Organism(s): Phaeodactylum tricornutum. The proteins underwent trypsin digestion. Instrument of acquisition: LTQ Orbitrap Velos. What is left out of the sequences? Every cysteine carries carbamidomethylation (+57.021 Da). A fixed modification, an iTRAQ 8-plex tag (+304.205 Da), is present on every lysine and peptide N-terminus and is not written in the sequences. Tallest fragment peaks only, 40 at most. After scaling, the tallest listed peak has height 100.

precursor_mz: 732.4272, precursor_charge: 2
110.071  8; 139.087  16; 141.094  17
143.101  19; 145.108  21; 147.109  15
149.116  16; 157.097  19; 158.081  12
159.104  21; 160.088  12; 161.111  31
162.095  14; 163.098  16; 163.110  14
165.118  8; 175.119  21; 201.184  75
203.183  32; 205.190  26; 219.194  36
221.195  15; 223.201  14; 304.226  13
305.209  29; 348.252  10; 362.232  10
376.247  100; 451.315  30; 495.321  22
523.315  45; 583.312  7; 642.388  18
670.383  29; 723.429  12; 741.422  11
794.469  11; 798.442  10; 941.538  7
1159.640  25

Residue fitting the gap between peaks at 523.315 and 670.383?
Difference 147.068, in line with phenylalanine (F) (residue mass 147.068).

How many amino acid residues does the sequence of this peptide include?
It contains 8 residues.

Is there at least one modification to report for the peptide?
Modifications to report: none.

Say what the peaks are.
cleaved tag (305.209); a1 (348.252); b1 (376.247); y1 (451.315); a2 (495.321); b2 (523.315); a3 (642.388); b3 (670.383); y4 (723.429); b4 (741.422); y5 (794.469); b5 (798.442); y6 (941.538)

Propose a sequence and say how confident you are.
AFFAGSQK
Estimated confidence: very high, 99%
Other contenders: none in contention

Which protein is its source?
Glycoside hydrolase family 31 N-terminal domain-containing protein (PTTT1_LOCUS51891, A0A8J9TND6), residues 282 to 289.

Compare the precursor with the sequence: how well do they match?
The expected m/z is 732.4270, making the error +0.3 ppm.

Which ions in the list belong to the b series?
b1, b2, b3, b4 and b5.

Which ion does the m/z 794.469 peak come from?
The m/z 794.469 peak is y5, meaning the last 5 residues (AGSQK), charge 1+.